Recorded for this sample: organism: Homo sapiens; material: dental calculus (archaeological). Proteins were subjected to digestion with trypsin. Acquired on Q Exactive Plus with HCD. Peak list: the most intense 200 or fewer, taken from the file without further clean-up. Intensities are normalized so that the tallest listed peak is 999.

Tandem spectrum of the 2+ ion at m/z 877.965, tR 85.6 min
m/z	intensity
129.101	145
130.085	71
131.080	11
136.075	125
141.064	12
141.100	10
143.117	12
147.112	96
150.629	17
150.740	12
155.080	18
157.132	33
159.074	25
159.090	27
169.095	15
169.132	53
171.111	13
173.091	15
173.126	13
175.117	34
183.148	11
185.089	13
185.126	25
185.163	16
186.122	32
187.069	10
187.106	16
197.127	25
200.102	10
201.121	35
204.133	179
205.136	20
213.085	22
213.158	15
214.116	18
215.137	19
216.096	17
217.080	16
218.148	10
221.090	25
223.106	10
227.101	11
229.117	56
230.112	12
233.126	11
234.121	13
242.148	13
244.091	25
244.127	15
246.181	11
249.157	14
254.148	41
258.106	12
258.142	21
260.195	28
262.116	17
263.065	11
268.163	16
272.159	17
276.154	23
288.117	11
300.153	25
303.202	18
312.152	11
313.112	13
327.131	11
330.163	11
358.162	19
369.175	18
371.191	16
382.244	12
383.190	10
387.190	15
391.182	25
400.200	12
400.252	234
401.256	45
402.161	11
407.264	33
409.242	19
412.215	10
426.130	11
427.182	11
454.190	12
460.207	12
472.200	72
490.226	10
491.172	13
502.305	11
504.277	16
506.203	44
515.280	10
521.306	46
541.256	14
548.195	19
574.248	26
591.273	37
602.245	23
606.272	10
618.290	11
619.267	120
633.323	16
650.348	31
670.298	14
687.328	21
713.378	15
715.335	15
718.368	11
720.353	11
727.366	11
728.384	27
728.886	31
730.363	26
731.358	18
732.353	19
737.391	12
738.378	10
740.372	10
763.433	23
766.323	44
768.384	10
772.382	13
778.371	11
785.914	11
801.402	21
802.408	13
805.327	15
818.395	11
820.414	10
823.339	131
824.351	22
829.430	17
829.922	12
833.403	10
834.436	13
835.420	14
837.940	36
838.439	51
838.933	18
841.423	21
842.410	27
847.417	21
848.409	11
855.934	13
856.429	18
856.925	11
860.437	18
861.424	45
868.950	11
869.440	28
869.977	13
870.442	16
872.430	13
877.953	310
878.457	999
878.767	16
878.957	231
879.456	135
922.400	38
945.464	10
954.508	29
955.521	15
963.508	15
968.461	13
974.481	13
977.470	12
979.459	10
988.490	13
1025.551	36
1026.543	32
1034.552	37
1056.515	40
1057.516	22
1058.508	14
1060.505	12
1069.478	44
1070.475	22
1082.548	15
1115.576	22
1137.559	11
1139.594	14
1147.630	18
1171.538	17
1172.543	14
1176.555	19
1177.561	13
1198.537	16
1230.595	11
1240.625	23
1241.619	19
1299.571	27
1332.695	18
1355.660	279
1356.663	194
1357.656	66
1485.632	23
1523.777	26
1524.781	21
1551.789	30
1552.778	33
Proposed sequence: AIDAWRQLAGGTDPVGK (99%)
Mods: none | Chemical formula: C77H123N23O24 | Backbone bonds with an ion: 14 of 16 | Neutral mass: 1753.915 Da | Order not shown by the fragments: A1-I2, W5-R6
Labelled peaks:
y1-H2O	129.101
y1-NH3	130.085
y1	147.112
a2	157.132
W immonium	159.090
b2	185.126
y2-H2O	186.122
y2-NH3	187.106
y2	204.133
y2 isotope	205.136
internal-GGT	216.096
internal-LAG	242.148
internal-PVG	254.148
a3	272.159
b3	300.153
y3	303.202
internal-DPV	312.152
internal-DPVG	369.175
b4	371.191
y4-H2O	382.244
y4	400.252
y4 isotope	401.256
b9-H2O++	504.277
y5	515.280
b6	713.378
y14++	728.384
y14++ isotope	728.886
y8	730.363
y9	801.402
y9 isotope	802.408
b7	841.423
prec-H2O++	868.950
prec-NH3++	869.440
prec++	877.953
b8	954.508
b9	1025.551
b10	1082.548
b11	1139.594
b12	1240.625
b12 isotope	1241.619
b13	1355.660
b13 isotope	1356.663
b13 2nd isotope	1357.656
a15	1523.777
a15 isotope	1524.781
b15	1551.789
y15-H2O	1552.778